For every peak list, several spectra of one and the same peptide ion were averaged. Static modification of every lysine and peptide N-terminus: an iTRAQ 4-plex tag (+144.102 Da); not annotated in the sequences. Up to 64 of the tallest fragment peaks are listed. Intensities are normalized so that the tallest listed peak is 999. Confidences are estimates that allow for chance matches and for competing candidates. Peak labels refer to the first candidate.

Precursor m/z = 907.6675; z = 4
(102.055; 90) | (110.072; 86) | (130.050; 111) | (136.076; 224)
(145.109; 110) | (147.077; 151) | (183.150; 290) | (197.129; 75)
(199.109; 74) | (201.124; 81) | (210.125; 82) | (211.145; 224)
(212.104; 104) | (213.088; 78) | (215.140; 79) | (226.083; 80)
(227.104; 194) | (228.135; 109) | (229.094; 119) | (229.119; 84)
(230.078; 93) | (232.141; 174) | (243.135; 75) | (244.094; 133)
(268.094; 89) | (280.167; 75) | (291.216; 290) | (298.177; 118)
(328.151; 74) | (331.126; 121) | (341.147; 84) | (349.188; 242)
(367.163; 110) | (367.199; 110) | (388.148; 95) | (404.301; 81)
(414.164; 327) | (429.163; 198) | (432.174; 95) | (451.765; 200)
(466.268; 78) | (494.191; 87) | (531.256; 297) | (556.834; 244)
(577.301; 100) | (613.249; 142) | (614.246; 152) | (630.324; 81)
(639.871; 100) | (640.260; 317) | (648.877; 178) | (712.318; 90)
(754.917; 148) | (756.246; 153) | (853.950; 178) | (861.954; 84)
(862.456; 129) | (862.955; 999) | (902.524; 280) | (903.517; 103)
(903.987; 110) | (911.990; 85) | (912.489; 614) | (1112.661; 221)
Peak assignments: {"102.06": "imm E", "130.05": "y1-NH3", "145.11": "cleaved tag", "147.08": "y1", "183.15": "int(PL-CO)", "197.13": "int(VP)", "199.11": "int(PE-CO)", "201.12": "int(LS)", "211.15": "int(PL)", "212.10": "int(NP)", "213.09": "int(PD)", "215.14": "int(EI-CO)", "227.10": "int(PE)", "229.12": "int(VE)", "232.14": "b1", "243.14": "int(EI)", "244.09": "y2-H2O", "280.17": "int(LPS-H2O)", "298.18": "int(LPS)", "328.15": "int(PET)", "331.13": "y3-H3PO4", "341.15": "int(ENP)", "429.16": "int(PDTD)", "432.17": "y4-H3PO4", "451.77": "b6 2+", "531.26": "b4", "556.83": "b8 2+", "613.25": "int(PSPDTD)", "630.32": "b5", "639.87": "b10-H2O 2+", "648.88": "b10 2+", "754.92": "b12 2+", "756.25": "y6", "853.95": "b14-H2O 2+", "862.96": "b14 2+", "902.52": "b6", "903.52": "b6 isotope", "912.49": "b15 2+", "1112.66": "b8"}
Ranking:
  SPSDVKPLPSPDTDVPLSS[Phospho]VEIENPETS[Phospho]DQ: 0.35
  SPSDVKPLPSPDTDVPLS[Phospho]SVEIENPETS[Phospho]DQ: 0.35
  SPSDVKPLPS[Phospho]PDTDVPLSSVEIENPETS[Phospho]DQ: 0.05
  anything else: 0.25
The site of the modification is ambiguous.

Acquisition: Origin (species): Plasmodium falciparum. Peptides were fragmented with HCD.